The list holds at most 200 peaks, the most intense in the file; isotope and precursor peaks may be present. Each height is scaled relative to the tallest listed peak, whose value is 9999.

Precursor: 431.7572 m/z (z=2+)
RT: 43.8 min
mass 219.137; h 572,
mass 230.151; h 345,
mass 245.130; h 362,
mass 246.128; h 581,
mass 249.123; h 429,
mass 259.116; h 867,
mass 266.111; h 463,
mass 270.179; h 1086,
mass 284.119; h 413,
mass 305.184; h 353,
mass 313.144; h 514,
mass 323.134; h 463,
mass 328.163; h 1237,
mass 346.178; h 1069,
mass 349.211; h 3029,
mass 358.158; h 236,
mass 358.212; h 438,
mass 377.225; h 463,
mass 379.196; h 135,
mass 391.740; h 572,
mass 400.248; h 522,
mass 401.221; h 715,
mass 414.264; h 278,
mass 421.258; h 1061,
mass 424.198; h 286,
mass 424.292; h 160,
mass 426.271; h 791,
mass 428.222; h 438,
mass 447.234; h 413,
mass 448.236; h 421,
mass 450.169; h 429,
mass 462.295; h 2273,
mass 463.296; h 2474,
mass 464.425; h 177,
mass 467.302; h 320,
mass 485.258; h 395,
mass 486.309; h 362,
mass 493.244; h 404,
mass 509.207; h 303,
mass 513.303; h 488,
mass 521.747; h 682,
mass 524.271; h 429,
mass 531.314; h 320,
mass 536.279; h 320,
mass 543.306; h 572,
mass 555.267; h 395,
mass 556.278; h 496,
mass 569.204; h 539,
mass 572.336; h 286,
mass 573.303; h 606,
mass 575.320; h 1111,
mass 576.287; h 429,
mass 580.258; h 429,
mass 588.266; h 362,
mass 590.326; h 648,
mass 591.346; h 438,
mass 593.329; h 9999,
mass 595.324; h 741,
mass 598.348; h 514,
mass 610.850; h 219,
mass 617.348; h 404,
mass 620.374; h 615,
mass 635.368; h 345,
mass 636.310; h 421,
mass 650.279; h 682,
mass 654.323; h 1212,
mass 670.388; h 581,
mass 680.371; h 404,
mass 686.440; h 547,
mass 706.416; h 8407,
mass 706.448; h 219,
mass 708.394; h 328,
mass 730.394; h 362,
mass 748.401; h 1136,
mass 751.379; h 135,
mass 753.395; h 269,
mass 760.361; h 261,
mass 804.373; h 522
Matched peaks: 230.151 is y2-H2O, 245.130 is int(IM), 270.179 is b3, 346.178 is int(MIT), 349.211 is y3, 401.221 is b4, 462.295 is y4, 575.320 is y5-H2O, 593.329 is y5, 706.416 is y6
Candidates, best first: {"GVIMITTK": "weak, 45%", "GVLMITTK": "weak, 45%"}
The sequence fits with Ile and with Leu.
Measured neutral mass: 861.500 Da

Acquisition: Sample organism: Flavobacterium johnsoniae. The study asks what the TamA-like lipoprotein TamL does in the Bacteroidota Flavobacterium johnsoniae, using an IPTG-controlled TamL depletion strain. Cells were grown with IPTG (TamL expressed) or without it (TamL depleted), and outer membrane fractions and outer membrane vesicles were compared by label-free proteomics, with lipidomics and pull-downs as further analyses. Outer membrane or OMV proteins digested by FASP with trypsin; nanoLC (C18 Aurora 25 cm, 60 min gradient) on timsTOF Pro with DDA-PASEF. The sample: medium: CYE medium. The protease used was trypsin. The peptides were measured on timsTOF Pro.